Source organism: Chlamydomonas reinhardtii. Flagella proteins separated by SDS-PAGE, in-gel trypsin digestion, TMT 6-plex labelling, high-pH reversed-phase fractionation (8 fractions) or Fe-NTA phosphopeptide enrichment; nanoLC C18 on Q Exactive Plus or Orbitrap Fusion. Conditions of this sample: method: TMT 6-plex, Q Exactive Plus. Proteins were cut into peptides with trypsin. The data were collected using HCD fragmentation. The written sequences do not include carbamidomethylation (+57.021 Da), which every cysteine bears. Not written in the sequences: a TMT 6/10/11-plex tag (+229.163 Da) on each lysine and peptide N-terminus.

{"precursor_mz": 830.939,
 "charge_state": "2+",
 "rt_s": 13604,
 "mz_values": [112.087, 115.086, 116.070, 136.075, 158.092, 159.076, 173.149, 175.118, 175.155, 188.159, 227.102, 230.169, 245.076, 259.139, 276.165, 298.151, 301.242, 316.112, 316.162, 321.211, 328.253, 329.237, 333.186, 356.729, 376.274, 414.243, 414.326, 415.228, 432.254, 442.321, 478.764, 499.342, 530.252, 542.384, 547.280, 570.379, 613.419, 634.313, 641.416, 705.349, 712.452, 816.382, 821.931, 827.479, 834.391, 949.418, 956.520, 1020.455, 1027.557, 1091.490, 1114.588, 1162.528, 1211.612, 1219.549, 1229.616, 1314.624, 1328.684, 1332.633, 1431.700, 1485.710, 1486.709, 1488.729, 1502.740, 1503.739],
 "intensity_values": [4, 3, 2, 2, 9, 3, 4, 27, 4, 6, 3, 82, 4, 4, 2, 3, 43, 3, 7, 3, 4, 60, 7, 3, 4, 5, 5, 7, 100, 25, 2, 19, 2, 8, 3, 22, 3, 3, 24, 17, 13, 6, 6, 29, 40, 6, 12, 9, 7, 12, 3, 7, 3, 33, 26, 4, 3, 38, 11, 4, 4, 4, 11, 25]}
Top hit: VLGAAADEASDVGTR, 99%
Molecular formula: C66[13C]4H118N19[15N]O26
Share of listed intensity explained: 88%
Bond coverage: 14 of 14
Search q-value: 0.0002
From protein: Uncharacterized protein (CHLRE_03g181100v5, A0A2K3DXS8)
Species: Chlamydomonas reinhardtii
Residues the ladder does not order: none
Fragment matches: 112.087 is R-NH3 immonium, 158.092 is y1-NH3, 159.076 is AS internal, 175.118 is y1, 230.169 is intact tag, 245.076 is DE internal, 259.139 is y2-NH3, 276.165 is y2, 301.242 is a1, 316.112 is ADE internal, 316.162 is y3-NH3, 329.237 is b1, 333.186 is y3, 414.243 is y4-H2O, 414.326 is a2, 415.228 is y4-NH3, 432.254 is y4, 442.321 is b2, 499.342 is b3, 530.252 is y5-NH3, 542.384 is a4, 547.280 is y5, 570.379 is b4, 613.419 is a5, 634.313 is y6, 641.416 is b5, 705.349 is y7, 712.452 is b6, 816.382 is y8-H2O, 821.931 is prec-H2O(2+), 827.479 is b7, 834.391 is y8, 949.418 is y9, 956.520 is b8, 1020.455 is y10, 1027.557 is b9, 1091.490 is y11, 1114.588 is b10, 1162.528 is y12, 1211.612 is b11-H2O, 1219.549 is y13, 1229.616 is b11, 1314.624 is y14-H2O, 1328.684 is b12, 1332.633 is y14